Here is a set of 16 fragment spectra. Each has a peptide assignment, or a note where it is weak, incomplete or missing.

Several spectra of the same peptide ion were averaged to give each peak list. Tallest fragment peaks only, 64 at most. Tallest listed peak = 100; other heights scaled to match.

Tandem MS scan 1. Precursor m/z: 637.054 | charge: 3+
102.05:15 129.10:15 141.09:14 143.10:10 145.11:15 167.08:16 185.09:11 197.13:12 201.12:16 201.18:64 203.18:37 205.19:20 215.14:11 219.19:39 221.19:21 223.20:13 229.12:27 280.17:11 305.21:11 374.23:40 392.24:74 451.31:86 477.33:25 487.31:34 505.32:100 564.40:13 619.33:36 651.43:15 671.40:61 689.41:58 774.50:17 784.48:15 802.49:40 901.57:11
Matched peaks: 505.32 b2, 451.31 y1, 392.24 b1, 671.40 b4-18, 689.41 b4, 802.49 b5, 487.31 b2-18, 229.12 int VE, 477.33 a2, 774.50 a5, 201.12 int SI, 167.08 int PS-18, 651.43 y3, 102.05 immonium E, 784.48 b5-18, 564.40 y2, 901.57 b6, 185.09 int PS, 305.21 cleaved tag
Likeliest peptide: [+304.2054]-SIPSIVELDSLK[+304.2054]
P(correct): 99%
Alternative assignments: nothing close
Molecular formula: C72[13C]14H149N19[15N]2O26
Backbone bonds with an ion: 8 of 11

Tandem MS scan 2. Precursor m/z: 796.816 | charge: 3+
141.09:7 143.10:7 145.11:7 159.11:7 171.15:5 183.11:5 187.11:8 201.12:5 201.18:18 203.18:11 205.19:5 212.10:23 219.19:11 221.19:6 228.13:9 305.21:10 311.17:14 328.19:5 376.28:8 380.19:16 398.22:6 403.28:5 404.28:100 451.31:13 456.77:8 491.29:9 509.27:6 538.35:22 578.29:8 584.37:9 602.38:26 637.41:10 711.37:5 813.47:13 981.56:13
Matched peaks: 404.28 b1, 602.38 b3, 212.10 int PN, 538.35 y2, 311.17 int PNV, 451.31 y1, 813.47 b5, 981.56 b7-18, 637.41 y3, 305.21 cleaved tag, 228.13 int VQ, 584.37 b3-18, 376.28 a1, 187.11 int VS, 159.11 int VS-28, 509.27 int PTPNV, 328.19 int VDL
Likeliest peptide: [+304.2054]-VPTPNVSVVDLVVQVSK[+304.2054]
P(correct): 90%
Alternative assignments: nothing close
Molecular formula: C94[13C]14H186N26[15N]2O31
Backbone bonds with an ion: 6 of 16

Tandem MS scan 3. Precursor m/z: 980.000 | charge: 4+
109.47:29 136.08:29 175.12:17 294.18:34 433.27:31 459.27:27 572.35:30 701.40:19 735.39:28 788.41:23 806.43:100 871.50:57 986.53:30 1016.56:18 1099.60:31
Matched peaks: 806.43 b5, 871.50 y8, 1099.60 y10, 433.27 b1, 986.53 y9, 572.35 y5, 136.08 immonium Y, 735.39 b4, 459.27 y4, 788.41 b5-18, 701.40 y6, 1016.56 b7, 175.12 y1
Likeliest peptide: [+304.2054]-QSQSAPLTVEEQIMTIYTGTN[+0.9840]GYLDGLEIGQVR
P(correct): 75%
Alternative assignments: [+304.2054]-QSQSAPLTVEEQ[+0.9840]IMTIYTGTNGYLDGLEIGQVR (confidence 15%)
Protein match: ATP synthase subunit alpha, chloroplastic (atpA, P56757)

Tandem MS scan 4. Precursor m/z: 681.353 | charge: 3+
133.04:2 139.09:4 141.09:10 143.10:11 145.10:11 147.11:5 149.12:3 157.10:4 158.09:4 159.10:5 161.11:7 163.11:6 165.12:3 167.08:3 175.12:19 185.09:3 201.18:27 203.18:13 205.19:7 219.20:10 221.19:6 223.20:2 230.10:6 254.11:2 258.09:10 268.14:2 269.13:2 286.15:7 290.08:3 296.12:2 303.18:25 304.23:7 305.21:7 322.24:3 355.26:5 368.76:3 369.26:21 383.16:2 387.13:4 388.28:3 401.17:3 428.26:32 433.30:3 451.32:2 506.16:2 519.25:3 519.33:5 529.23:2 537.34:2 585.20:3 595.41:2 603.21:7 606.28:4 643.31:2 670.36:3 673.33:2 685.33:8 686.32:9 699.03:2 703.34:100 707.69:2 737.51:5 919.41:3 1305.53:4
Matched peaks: 703.34 y6, 303.18 y2, 369.26 b1(2+), 175.12 y1, 258.09 int PC[+57.0215], 686.32 y6-17, 685.33 y6-18, 286.15 y2-17, 305.21 cleaved tag, 603.21 int PC[+57.0215]ETD, 230.10 int PC[+57.0215]-28, 737.51 b1, 387.13 int PC[+57.0215]E, 158.09 y1-17, 606.28 y5, 157.10 int PS-28, 1305.53 y11, 401.17 y7-17(2+), 670.36 b6(2+), 519.25 y4, 167.08 int PS-18, 185.09 int PS, 290.08 int C[+57.0215]E, 919.41 y8, 529.23 int PSSEQ, 506.16 int C[+57.0215]ETD, 133.04 immonium C(cam)
Likeliest peptide: [+304.2054]-K[+304.2054]PC[+57.0215]ETDPSSEQR
P(correct): 99%
Alternative assignments: nothing close
Molecular formula: C70[13C]14H140N24[15N]2O30S
Backbone bonds with an ion: 7 of 11
Protein match: Lipoxygenase 2, chloroplastic (LOX2, P38418)

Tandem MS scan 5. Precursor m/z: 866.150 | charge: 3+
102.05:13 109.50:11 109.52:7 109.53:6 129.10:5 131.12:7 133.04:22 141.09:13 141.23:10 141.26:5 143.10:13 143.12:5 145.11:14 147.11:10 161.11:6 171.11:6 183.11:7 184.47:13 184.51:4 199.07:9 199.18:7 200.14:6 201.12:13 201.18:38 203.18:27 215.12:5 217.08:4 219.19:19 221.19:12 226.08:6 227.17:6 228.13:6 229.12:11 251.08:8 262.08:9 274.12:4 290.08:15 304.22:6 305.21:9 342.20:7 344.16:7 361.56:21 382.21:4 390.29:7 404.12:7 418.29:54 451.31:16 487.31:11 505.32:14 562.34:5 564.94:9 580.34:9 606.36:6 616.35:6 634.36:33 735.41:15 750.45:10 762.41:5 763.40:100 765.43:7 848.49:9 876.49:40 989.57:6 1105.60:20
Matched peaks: 763.40 b4, 418.29 b1, 876.49 b5, 634.36 b3, 133.04 immonium C(cam), 451.31 y1, 735.41 a4, 505.32 b2, 102.05 immonium E, 487.31 b2-18, 750.45 y4, 305.21 cleaved tag, 848.49 a5, 580.34 y2, 390.29 a1, 404.12 int C[+57.0215]EN, 342.20 int LLD, 616.35 b3-18, 989.57 b6, 606.36 a3, 562.34 y2-18
Likeliest peptide: [+304.2054]-LSEELLDLLC[+57.0215]ENLGLEK[+304.2054]
P(correct): 99%
Alternative assignments: nothing close
Molecular formula: C100[13C]14H194N26[15N]2O37S
Backbone bonds with an ion: 9 of 16
Protein match: 1-aminocyclopropane-1-carboxylate oxidase 4 (ACO4, Q06588)

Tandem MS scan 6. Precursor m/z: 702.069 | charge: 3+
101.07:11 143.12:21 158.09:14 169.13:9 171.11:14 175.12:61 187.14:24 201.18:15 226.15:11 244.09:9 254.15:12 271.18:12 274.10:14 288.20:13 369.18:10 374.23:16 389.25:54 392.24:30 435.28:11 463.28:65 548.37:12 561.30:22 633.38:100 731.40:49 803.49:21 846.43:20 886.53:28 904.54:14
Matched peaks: 633.38 b4, 463.28 b2, 175.12 y1, 389.25 y3, 731.40 y7, 392.24 b1, 886.53 b7-18, 561.30 y5, 143.12 int IG-28, 803.49 b6, 846.43 y8, 904.54 b7, 274.10 int GDT, 171.11 int IG, 158.09 y1-17, 288.20 y2, 548.37 a3, 271.18 y2-17, 435.28 a2, 101.07 immonium Q, 244.09 int QD
Likeliest peptide: [+304.2054]-SAIGIGTLLQDGLGDTIR
P(correct): 99%
Alternative assignments: nothing close
Molecular formula: C84[13C]7H158N25[15N]O30
Backbone bonds with an ion: 11 of 17
Protein match: 4-hydroxy-3-methylbut-2-en-1-yl diphosphate synthase (ferredoxin), chloroplastic (ISPG, F4K0E8)

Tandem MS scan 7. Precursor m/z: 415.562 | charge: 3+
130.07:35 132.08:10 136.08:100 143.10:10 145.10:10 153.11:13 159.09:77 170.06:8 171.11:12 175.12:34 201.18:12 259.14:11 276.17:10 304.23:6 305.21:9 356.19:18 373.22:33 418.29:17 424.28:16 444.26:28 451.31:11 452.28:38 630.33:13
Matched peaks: 136.08 immonium Y, 159.09 immonium W, 452.28 b1, 175.12 y1, 373.22 y3, 444.26 y4, 356.19 y3-17, 424.28 a1, 630.33 y5, 259.14 y2-17, 276.17 y2, 305.21 cleaved tag
Likeliest peptide: [+304.2054]-FYWAPTR
P(correct): 99%
Alternative assignments: nothing close
Molecular formula: C54[13C]7H85N14[15N]O13
Backbone bonds with an ion: 6 of 6
Protein match: Ribulose bisphosphate carboxylase/oxygenase activase, chloroplastic (RCA, P10896)

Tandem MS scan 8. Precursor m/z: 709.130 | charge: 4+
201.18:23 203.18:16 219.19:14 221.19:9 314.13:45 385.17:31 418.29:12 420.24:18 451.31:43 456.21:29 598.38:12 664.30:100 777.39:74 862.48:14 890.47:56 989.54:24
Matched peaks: 664.30 b3, 777.39 b4, 890.47 b5, 314.13 int PTD, 451.31 y1, 385.17 int PTDA, 456.21 int PTDAA, 989.54 b6, 420.24 b1, 862.48 a5, 598.38 y2
Likeliest peptide: [+304.2054]-DEDLLVLPTDAAIFEDSSFK[+304.2054]
P(correct): 90%
Alternative assignments: nothing close
Molecular formula: C114[13C]14H201N27[15N]2O42
Backbone bonds with an ion: 7 of 19
Protein match: L-ascorbate peroxidase S, chloroplastic/mitochondrial (APXS, Q42592)

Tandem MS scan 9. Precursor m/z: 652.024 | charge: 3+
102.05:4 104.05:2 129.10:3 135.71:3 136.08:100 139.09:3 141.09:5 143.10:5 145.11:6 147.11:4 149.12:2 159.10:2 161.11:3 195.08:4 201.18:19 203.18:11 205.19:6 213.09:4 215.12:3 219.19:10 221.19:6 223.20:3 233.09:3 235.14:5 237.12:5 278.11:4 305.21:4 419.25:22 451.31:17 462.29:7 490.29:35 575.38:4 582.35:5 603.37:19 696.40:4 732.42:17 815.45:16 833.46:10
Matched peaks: 136.08 immonium Y, 490.29 b2, 419.25 b1, 603.37 b3, 732.42 b4, 451.31 y1, 815.45 b5-18, 833.46 b5, 462.29 a2, 582.35 y2, 305.21 cleaved tag, 575.38 a3, 102.05 immonium E, 696.40 y3, 278.11 int YN, 104.05 immonium M
Likeliest peptide: [+304.2054]-NALETYVYNMK[+304.2054]
P(correct): 99%
Alternative assignments: nothing close
Molecular formula: C74[13C]14H140N20[15N]2O25S
Backbone bonds with an ion: 8 of 10

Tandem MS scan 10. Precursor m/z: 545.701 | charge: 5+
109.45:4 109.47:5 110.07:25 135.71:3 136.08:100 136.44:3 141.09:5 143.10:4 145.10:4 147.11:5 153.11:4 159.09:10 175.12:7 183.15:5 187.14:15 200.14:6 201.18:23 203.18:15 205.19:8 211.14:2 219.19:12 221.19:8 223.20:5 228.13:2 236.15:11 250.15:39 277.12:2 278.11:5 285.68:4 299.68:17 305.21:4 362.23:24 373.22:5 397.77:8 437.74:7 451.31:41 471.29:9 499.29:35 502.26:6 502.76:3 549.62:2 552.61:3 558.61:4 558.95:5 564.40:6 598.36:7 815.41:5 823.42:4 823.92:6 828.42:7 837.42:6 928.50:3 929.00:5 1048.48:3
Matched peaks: 136.08 immonium Y, 451.31 y1, 250.15 b2(2+), 499.29 b2, 110.07 immonium H, 362.23 b1, 299.68 b3(2+), 471.29 a2, 828.42 b12-18(2+), 437.74 b5(2+), 598.36 b3, 564.40 y2, 200.14 int NI-28, 837.42 b12(2+), 502.26 b6(2+), 373.22 b4(2+), 278.11 int YN, 183.15 int PL-28, 558.95 b12(3+)+i, 558.61 b12(3+), 305.21 cleaved tag, 502.76 b6(2+)+i, 277.12 int FE, 228.13 int NI, 211.14 int PL
Likeliest peptide: [+304.2054]-GHVFEEMQRPGTPLYNIK[+304.2054]
P(correct): 99%
Alternative assignments: nothing close
Molecular formula: C109[13C]14H194N32[15N]2O33S
Backbone bonds with an ion: 9 of 17
Protein match: Elongation factor 2 (LOS1, Q9ASR1)

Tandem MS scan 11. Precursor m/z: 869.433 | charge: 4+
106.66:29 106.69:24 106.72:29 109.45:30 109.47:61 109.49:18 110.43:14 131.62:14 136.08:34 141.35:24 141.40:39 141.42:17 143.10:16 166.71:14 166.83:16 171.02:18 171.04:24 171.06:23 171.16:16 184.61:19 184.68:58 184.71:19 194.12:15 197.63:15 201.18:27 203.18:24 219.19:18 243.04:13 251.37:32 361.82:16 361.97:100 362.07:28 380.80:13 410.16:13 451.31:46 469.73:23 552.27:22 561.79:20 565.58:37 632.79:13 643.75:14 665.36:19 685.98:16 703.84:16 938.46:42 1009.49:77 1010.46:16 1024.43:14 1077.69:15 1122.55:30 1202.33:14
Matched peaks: 1009.49 b7, 451.31 y1, 938.46 b6, 136.08 immonium Y, 1122.55 b8, 552.27 b2, 665.36 b3, 703.84 y9-17(2+)
Likeliest peptide: [+304.2054]-SC[+57.0215]ISEGAIIEDSLLMGADYYETATEK[+304.2054]
P(correct): 60%
Alternative assignments: other (confidence 40%)

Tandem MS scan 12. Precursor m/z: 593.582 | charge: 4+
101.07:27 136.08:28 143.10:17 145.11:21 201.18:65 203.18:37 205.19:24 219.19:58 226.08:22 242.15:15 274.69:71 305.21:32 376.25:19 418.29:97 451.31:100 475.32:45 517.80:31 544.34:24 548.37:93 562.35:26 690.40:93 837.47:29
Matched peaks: 451.31 y1, 418.29 b1, 548.37 y2, 690.40 b4, 274.69 y2(2+), 475.32 b2, 305.21 cleaved tag, 837.47 b5, 101.07 immonium Q, 562.35 b3, 544.34 b3-18, 242.15 int IQ
Likeliest peptide: [+304.2054]-LGSQFATAIQNASETPK[+304.2054]
P(correct): 90%
Alternative assignments: nothing close
Molecular formula: C90[13C]14H171N27[15N]2O33
Backbone bonds with an ion: 7 of 16
Protein match: Protein PLASTID TRANSCRIPTIONALLY ACTIVE 16, chloroplastic (PTAC16, Q9STF2)

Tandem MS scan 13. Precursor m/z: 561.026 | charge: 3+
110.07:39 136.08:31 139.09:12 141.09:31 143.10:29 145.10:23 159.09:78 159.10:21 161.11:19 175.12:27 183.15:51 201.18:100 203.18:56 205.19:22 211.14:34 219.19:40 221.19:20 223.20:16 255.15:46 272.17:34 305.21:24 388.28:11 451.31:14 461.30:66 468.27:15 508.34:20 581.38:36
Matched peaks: 255.15 y2-17, 581.38 y5, 272.17 y2, 136.08 immonium Y, 175.12 y1, 305.21 cleaved tag, 468.27 b1
Likeliest peptide: [+304.2054]-YSLK[+304.2054]PLVPR
P(correct): 99%
Alternative assignments: nothing close
Molecular formula: C65[13C]14H133N19[15N]2O18
Backbone bonds with an ion: 4 of 8
Protein match: Phosphoglycerate kinase 3, cytosolic (PGK3, Q9SAJ4)

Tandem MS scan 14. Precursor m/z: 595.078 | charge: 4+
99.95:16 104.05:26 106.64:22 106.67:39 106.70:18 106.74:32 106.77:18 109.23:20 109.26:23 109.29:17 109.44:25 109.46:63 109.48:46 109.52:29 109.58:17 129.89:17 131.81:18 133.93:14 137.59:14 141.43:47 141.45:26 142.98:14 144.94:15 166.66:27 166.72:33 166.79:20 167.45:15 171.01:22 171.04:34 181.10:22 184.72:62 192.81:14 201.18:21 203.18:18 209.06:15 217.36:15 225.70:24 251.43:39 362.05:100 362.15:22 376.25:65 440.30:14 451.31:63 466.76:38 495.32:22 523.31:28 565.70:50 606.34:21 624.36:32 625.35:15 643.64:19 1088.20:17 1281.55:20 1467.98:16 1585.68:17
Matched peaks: 376.25 b1, 451.31 y1, 624.36 b3, 523.31 b2, 104.05 immonium M, 495.32 a2, 606.34 b3-18
Likeliest peptide: [+304.2054]-AFTPTQVMGMMLSNLK[+304.2054]
P(correct): 90%
Alternative assignments: nothing close
Molecular formula: C91[13C]14H177N25[15N]2O28S3
Backbone bonds with an ion: 4 of 15

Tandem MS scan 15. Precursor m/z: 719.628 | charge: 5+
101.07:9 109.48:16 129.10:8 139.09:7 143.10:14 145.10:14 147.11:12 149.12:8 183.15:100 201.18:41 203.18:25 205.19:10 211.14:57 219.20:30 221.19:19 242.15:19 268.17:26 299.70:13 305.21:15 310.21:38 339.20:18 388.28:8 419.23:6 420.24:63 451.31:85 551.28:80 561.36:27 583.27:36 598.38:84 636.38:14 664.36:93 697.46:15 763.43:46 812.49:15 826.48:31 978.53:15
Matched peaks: 183.15 int PL-28, 664.36 b3, 451.31 y1, 598.38 y2, 551.28 b2, 420.24 b1, 211.14 int PL, 763.43 b4, 310.21 int PLV, 583.27 int PIGAED, 826.48 b10(2+), 561.36 int GAK[+304.2054], 268.17 int PIG, 242.15 int LQ, 339.20 int QIP, 812.49 y4, 697.46 y3, 978.53 b6, 305.21 cleaved tag, 636.38 a3, 299.70 y2(2+), 101.07 immonium Q
Likeliest peptide: [+304.2054]-DMIVTNLGAK[+304.2054]PLVLQIPIGAEDVFK[+304.2054]
P(correct): 90%
Alternative assignments: nothing close
Molecular formula: C144[13C]21H277N38[15N]3O44S
Backbone bonds with an ion: 10 of 24
Protein match: Elongation factor G, chloroplastic (CPEFG, Q9SI75)

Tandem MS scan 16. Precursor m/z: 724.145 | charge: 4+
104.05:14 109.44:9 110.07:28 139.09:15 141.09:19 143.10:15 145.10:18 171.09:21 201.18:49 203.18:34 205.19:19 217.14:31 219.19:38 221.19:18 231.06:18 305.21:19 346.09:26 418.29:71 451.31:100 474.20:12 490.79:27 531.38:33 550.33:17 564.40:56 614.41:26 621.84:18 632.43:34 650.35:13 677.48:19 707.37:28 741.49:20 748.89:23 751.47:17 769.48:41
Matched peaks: 451.31 y1, 418.29 b1, 564.40 y2, 769.48 b4, 632.43 b3, 531.38 b2, 110.07 immonium H, 707.37 b10(2+), 490.79 b6(2+), 614.41 b3-18, 346.09 int DN[+0.9840]D, 748.89 b11-18(2+), 741.49 a4, 677.48 y3, 305.21 cleaved tag, 231.06 int DN[+0.9840], 621.84 b8(2+), 751.47 b4-18, 104.05 immonium M, 650.35 b9(2+), 474.20 int PNFN[+0.9840]
Likeliest peptide: [+304.2054]-IITHPNFN[+0.9840]GNTLDN[+0.9840]DIMLIK[+304.2054]
P(correct): 75%
Alternative assignments: [+304.2054]-IITHPNFN[+0.9840]GN[+0.9840]TLDNDIMLIK[+304.2054] (confidence 15%)

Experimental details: Sample origin: Arabidopsis thaliana. Peptides were fragmented with HCD.